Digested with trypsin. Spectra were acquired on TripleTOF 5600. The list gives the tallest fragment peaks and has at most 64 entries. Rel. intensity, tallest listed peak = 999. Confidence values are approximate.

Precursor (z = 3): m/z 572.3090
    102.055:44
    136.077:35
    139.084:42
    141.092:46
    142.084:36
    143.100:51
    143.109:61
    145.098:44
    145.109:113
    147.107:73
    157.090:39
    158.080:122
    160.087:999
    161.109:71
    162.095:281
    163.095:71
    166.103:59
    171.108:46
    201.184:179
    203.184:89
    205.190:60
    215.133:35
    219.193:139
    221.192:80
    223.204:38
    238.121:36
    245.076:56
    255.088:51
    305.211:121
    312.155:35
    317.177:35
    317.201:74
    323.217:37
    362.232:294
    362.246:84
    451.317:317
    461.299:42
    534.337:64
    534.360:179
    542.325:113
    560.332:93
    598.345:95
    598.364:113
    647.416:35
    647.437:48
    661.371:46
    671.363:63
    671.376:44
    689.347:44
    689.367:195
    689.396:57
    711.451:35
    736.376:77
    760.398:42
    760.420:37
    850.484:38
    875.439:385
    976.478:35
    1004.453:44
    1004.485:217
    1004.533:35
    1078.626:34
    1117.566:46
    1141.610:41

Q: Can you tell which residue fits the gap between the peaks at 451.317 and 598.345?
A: The separation is 147.028, consistent with methionine (M) with oxidation at residue mass 147.035.

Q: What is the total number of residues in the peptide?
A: Residue count: 10.

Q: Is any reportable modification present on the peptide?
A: Yes, the peptide has an iTRAQ 8-plex tag on the N-terminus, oxidation on M9 and an iTRAQ 8-plex tag on K10.

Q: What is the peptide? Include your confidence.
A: (itraq8)-GPTEADELM(ox)K(itraq8) - 99%

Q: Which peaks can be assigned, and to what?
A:
mz,ion
875.439,b6
451.317,y1
362.232,b1
1004.485,b7
689.367,b4
305.211,intact tag
542.325,b3-H2O
598.345,y2
560.332,b3
671.363,b4-H2O
647.437,y3-CH4SO
1117.566,b8
102.055,imm. E
760.420,b5
711.451,y3